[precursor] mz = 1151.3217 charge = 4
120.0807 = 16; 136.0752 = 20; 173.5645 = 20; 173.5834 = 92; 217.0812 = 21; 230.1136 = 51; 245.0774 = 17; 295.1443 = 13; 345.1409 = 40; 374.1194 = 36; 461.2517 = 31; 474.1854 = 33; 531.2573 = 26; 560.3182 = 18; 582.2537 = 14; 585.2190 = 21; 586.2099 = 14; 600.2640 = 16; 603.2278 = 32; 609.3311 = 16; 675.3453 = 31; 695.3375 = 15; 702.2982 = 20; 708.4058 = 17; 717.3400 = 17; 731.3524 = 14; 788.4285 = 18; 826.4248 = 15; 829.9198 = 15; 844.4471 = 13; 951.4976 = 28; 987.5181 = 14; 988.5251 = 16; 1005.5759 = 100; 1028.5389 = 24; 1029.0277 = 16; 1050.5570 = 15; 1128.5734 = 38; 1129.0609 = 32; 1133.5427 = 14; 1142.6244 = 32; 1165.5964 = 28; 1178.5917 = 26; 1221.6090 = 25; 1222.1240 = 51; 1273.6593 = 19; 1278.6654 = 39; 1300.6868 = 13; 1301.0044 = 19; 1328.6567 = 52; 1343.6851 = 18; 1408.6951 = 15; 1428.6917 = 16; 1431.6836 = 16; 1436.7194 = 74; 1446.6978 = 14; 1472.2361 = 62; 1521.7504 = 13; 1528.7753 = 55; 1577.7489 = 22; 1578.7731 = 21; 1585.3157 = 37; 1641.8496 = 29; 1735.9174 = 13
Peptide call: FFSPYTEVQEFAIVPLHAAPTEAVSEIDALYDVYLDVWQK with an M+1 precursor (low) or FFSPYTEVQ[Deamidated]EFAIVPLHAAPTEAVSEIDALYDVYLDVWQK (low)
Measured neutral mass: 4601.258 Da (M+1 peak)
Labelled peaks for the leading candidate:
120.0807,Imm-F
136.0752,Imm-Y
295.1443,b2
461.2517,y3
560.3182,y4
675.3453,y5
788.4285,y6
951.4976,y7
1050.5570,y8
1128.5734,y19^2+
1165.5964,y9
1328.6567,y10
1472.2361,y26^2+
1521.7504,y27^2+
Likely interfering peptide: TQDEEVGDGTTSVIILAGEMLSVAEHFLEQQMHPTVVISAYR, charge 4, m/z 1151.07; its peaks: b2 230.1136, b3 345.1409, b4 474.1854, b5 603.2278, y5 609.3311, b6 702.2982, y6 708.4058, y9 1005.5759, y10 1142.6244

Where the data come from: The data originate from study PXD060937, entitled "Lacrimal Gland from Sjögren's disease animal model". Origin (species): Mus musculus. Recorded for this sample: material: lacrimal gland; strain: NOR/LtJ (NOD-derived); health: Sjögren's disease model (dry eye); time: 38 weeks of age; extract: urea lysate, S-Trap tryptic digest. Proteins were subjected to digestion with trypsin. Fragmentation was carried out by HCD, with Orbitrap Fusion ETD as the instrument.